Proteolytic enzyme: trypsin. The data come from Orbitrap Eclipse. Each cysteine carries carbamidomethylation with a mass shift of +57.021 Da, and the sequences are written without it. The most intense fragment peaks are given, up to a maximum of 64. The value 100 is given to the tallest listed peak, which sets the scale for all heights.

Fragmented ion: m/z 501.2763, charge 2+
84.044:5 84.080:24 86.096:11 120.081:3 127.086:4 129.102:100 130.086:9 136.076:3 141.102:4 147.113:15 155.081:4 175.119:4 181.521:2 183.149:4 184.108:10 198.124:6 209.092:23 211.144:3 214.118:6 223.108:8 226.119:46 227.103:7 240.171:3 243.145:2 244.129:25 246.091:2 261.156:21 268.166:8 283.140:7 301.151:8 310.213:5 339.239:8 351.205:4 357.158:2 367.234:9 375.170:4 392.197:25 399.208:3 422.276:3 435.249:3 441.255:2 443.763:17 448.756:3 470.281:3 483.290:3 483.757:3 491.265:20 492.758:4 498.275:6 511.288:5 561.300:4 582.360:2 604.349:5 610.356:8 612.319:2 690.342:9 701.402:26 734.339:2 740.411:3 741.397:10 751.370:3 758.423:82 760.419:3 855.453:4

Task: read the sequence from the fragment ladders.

Given a precursor m/z of 501.2763 and a charge of 2+, the neutral mass equals 1000.538 Da.

We read the y series from the C-terminus, starting from water plus a proton (19.018):
y1 147.113: +128.095 = K
y2 261.156: +114.043 = N
y3 392.197: +131.041 = M
y4 491.265: +99.068 = V
y5 604.349: +113.084 = L/I
y6 701.402: +97.053 = P
y7 758.423: +57.021 = G
Remaining mass between the last y ion and MH+: 243.12 = maybe D + K, or R + S; order not shown

b series, reading in from the N-terminus, initial value a proton (1.007):
b2 244.129: +243.122 = maybe D + K, or R + S; order not shown
b3 301.151: +57.022 = G
b5 511.288: +210.137 = maybe L/I + P; order not shown
b6 610.356: +99.068 = V
b7 741.397: +131.041 = M
(MH+ - H2O) less the final b ion: 242.14 = maybe E + L/I, or K + N; order not shown

From these steps alone: <243.122>GPLVMNK. L stands for leucine or isoleucine, which have the same mass.

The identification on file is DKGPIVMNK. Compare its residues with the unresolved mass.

Gap 243.122 -> DK (243.122)
Calculated mass 1000.538 Da; observed 1000.538 Da.

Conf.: 0.99
Peak labels: [(129.102, "y1-H2O+"), (758.423, "y7+"), (226.119, "b2-H2O+"), (701.402, "y6+"), (392.197, "y3+"), (244.129, "b2+"), (84.080, "Imm-K-NH3"), (261.156, "y2+"), (491.265, "y4+"), (443.763, "y8++"), (147.113, "y1+"), (86.096, "Imm-L/I"), (741.397, "b7+"), (367.234, "GPIV internal"), (130.086, "y1-NH3+"), (610.356, "b6+"), (301.151, "b3+"), (268.166, "GPI internal"), (283.140, "b3-H2O+"), (227.103, "b2-NH3+"), (604.349, "y5+"), (310.213, "PIV internal"), (511.288, "b5+"), (127.086, "GP-CO internal"), (183.149, "PI-CO internal"), (155.081, "GP internal"), (375.170, "y3-NH3+"), (492.758, "prec-NH3++"), (351.205, "y6++"), (211.144, "PI internal"), (483.290, "a5+"), (435.249, "y8-NH3++"), (441.255, "PIVM internal"), (246.091, "MN internal"), (243.145, "y2-H2O+"), (582.360, "a6+")]